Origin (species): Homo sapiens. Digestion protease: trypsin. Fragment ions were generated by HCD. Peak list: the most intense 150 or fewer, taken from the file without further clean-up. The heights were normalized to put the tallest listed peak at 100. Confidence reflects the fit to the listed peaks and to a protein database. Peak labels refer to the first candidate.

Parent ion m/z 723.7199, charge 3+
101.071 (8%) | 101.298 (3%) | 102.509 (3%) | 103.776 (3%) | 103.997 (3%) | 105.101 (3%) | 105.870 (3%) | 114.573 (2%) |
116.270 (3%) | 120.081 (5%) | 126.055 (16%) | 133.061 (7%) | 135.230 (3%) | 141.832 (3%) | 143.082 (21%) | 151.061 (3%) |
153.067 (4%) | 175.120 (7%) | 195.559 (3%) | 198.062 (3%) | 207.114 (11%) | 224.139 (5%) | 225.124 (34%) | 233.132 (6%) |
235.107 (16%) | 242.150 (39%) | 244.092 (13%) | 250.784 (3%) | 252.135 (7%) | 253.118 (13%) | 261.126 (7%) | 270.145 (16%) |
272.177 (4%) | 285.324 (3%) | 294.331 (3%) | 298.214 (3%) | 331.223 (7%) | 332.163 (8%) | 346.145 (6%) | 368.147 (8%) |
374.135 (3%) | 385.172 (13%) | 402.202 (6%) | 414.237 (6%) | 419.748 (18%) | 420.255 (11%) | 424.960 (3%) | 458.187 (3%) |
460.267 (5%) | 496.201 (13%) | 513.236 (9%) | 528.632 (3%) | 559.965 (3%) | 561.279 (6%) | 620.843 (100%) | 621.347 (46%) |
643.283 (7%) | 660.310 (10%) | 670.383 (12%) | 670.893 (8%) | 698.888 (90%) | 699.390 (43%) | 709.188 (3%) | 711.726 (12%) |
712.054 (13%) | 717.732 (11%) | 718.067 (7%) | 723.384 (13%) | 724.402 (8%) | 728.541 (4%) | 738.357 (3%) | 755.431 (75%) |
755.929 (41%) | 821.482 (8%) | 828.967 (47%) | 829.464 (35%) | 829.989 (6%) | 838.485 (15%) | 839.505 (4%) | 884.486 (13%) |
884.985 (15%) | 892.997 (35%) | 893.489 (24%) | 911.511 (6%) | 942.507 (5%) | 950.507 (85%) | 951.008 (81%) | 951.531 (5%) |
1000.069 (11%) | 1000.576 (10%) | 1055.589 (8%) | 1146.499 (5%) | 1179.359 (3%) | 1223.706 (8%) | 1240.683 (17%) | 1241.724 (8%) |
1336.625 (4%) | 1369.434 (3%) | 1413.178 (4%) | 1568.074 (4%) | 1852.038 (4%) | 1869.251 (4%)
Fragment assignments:
y1+ +R	175.120
y2+ +R	331.223
y3+ +E	460.267
y7+	838.485
y7++	419.748
y11+	1240.683
y11++	620.843
y12++ +V	670.383
y13++ +G	698.888
y14++ +L	755.431
y15++ +F	828.967
y16++ +Q	892.997
y17++ +D	950.507
b2+ +(+42.01)-QV	270.145
b3+ +D	385.172
b4+ +Q	513.236
b5+ +F	660.310
y16-NH3++	884.486
b2-H2O+	252.135
b2-NH3+	253.118
b3-NH3+	368.147
b4-NH3+	496.201
b5-NH3+	643.283
a1+	143.082
a2+	242.150
precursor-H2O+++	717.732
int. YA-CO	207.114
int. YA	235.107
int. DQ	244.092
int. PY	261.126
int. PYA	332.163
imm Q	101.071
imm F	120.081
y11++ isotope	621.347
y13++ isotope	699.390
precursor-H2O+++ isotope	718.067
y14++ isotope	755.929
y15++ isotope	829.464
y16-NH3++ isotope	884.985
y17++ isotope	951.008
Rank 1: (+42.01)-QVDQFLGVPYAAPPLAERR
Estimated confidence: very strong, 99%
PTMs: acetylation on the N-terminus
Formula: C99H153N27O28
Calculated monoisotopic mass: 2168.1378 Da
Matched intensity: 74%
Observed mass: 2168.138 Da
Order taken from the database: Q1-V2, P9-A12, P13-A16